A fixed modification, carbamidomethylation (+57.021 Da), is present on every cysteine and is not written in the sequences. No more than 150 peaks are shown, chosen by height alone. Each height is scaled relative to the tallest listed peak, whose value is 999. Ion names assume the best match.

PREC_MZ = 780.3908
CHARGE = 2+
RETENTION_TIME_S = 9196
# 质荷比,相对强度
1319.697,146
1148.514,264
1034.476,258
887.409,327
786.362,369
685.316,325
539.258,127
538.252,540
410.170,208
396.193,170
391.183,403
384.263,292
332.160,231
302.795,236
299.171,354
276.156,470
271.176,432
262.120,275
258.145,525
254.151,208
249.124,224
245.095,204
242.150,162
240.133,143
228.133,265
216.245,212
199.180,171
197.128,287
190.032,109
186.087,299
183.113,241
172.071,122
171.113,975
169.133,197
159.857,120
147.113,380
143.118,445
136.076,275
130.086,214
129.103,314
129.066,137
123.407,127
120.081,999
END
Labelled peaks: 147.11 y1; 276.16 y2; 391.18 y3; 538.25 y4; 685.32 y5; 786.36 y6; 887.41 y7; 1034.48 y8; 1148.51 y9; 171.11 b2; 242.15 b3; 299.17 b4; 129.10 y1-H2O; 130.09 y1-NH3; 258.15 y2-H2O; 143.12 a2; 271.18 a4; 129.07 GA internal; 186.09 GAG internal; 228.13 LN internal; 249.12 FT internal; 262.12 NF internal; 396.19 TFF internal; 410.17 FFD internal; 120.08 immonium F; 539.26 y4 iso1
Best candidate: LGAGLNFTTFFDEK - very high
Modified residues: none
Calculated monoisotopic mass: 1558.7668 Da
Backbone bonds with an ion: 12 of 13
Cleavage: one end was not made by the enzyme
Order not shown by the fragments: L1-G2

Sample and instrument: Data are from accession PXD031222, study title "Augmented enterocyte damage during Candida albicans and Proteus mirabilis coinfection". Species listed for the study: Candida albicans and Proteus mirabilis HI4320. The sample: strain: HI4320; medium: KBM cell culture medium; treatment: none (unconditioned medium); time: 5 h. Digestion was done with trypsin. Spectra from Q Exactive HF.